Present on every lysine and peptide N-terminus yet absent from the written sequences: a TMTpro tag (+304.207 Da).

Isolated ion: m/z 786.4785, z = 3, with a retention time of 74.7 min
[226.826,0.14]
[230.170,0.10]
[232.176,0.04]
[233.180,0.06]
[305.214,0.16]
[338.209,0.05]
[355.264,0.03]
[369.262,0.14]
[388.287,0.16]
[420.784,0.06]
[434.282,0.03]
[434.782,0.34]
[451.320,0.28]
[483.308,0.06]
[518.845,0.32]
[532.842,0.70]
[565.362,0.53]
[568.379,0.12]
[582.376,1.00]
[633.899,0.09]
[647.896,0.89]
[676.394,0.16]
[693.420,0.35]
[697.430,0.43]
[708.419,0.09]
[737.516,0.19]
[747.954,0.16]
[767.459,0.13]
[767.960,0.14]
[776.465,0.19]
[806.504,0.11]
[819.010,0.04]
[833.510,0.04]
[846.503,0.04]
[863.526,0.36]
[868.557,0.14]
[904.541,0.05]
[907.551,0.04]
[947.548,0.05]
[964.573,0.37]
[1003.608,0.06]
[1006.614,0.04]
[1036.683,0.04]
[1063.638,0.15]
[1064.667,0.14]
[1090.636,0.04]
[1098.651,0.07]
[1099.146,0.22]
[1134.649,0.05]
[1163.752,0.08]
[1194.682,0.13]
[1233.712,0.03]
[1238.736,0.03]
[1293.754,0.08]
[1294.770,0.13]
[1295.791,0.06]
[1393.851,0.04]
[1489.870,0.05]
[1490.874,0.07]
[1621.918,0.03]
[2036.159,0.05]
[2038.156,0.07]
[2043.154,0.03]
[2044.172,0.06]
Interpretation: KMPVVMVTGLQNK
Match confidence: secure, 99%
Close rivals: none
PTMs: only the fixed ones
Precursor mass error: -0.8 ppm
Share of listed intensity explained: 76%
Bond coverage: 12 of 12
Protein: Penicillin-binding protein activator LpoB (Bd0220, Q6MR79)
Observed mass: 2356.414 Da
Order not shown by the fragments: none
Fragment ions:
[226.826,0.14] <?>
[230.170,0.10] <?>
[232.176,0.04] <?>
[233.180,0.06] <?>
[305.214,0.16] <cleaved tag>
[338.209,0.05] <?>
[355.264,0.03] <?>
[369.262,0.14] <b_1++>
[388.287,0.16] <?>
[420.784,0.06] <?>
[434.282,0.03] <?>
[434.782,0.34] <b_2++>
[451.320,0.28] <y_1+>
[483.308,0.06] <b_3++>
[518.845,0.32] <?>
[532.842,0.70] <b_4++>
[565.362,0.53] <y_2+>
[568.379,0.12] <?>
[582.376,1.00] <b_5++>
[633.899,0.09] <?>
[647.896,0.89] <b_6++>
[676.394,0.16] <y_3-NH3+>
[693.420,0.35] <y_3+>
[697.430,0.43] <b_7++>
[708.419,0.09] <?>
[737.516,0.19] <b_1+>
[747.954,0.16] <b_8++>
[767.459,0.13] <b_9-H2O++>
[767.960,0.14] <b_9-H2O++ iso1>
[776.465,0.19] <b_9++>
[806.504,0.11] <y_4+>
[819.010,0.04] <?>
[833.510,0.04] <?>
[846.503,0.04] <y_5-NH3+>
[863.526,0.36] <y_5+>
[868.557,0.14] <b_2+>
[904.541,0.05] <?>
[907.551,0.04] <?>
[947.548,0.05] <y_6-NH3+>
[964.573,0.37] <y_6+>
[1003.608,0.06] <?>
[1006.614,0.04] <?>
[1036.683,0.04] <a_4+>
[1063.638,0.15] <y_7+>
[1064.667,0.14] <b_4+>
[1090.636,0.04] <?>
[1098.651,0.07] <?>
[1099.146,0.22] <?>
[1134.649,0.05] <?>
[1163.752,0.08] <b_5+>
[1194.682,0.13] <y_8+>
[1233.712,0.03] <?>
[1238.736,0.03] <?>
[1293.754,0.08] <y_9+>
[1294.770,0.13] <?>
[1295.791,0.06] <?>
[1393.851,0.04] <b_7+>
[1489.870,0.05] <y_11+>
[1490.874,0.07] <y_11+ iso1>
[1621.918,0.03] <?>
[2036.159,0.05] <?>
[2038.156,0.07] <?>
[2043.154,0.03] <?>
[2044.172,0.06] <?>

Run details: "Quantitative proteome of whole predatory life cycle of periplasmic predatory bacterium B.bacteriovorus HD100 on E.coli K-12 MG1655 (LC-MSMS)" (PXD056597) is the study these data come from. Derived from Bdellovibrio bacteriovorus HD100. Experimental condition: strain: HD100 and K-12 MG1655; material: cell pellet; genotype: wild type; medium: Ca/HEPES buffer. Protein digestion was performed with trypsin. Acquisition was done on Orbitrap Fusion Lumos.